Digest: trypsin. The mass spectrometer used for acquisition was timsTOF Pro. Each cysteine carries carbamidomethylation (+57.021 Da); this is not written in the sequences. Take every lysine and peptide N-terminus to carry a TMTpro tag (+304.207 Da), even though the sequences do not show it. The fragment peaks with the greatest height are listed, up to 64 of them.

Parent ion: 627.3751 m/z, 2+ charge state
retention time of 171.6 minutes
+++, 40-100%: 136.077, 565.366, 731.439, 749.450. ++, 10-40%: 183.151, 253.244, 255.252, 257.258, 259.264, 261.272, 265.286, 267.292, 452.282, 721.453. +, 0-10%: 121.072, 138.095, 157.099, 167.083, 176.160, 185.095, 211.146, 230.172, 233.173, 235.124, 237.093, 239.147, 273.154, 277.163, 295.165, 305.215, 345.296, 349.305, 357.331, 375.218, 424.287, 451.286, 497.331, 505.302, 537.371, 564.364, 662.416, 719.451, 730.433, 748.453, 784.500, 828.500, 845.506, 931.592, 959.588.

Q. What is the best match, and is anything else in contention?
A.
1) FLPSPLYL 95%

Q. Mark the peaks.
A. 136.077 -> imm(Y), 183.151 -> internal LP-28, 211.146 -> internal LP, 295.165 -> y(2), 305.215 -> cleaved tag, 424.287 -> a(1), 452.282 -> b(1), 505.302 -> y(4), 537.371 -> a(2), 565.366 -> b(2), 662.416 -> b(3), 721.453 -> a(4), 731.439 -> b(4)-18, 749.450 -> b(4), 828.500 -> b(5)-18, 931.592 -> a(6), 959.588 -> b(6)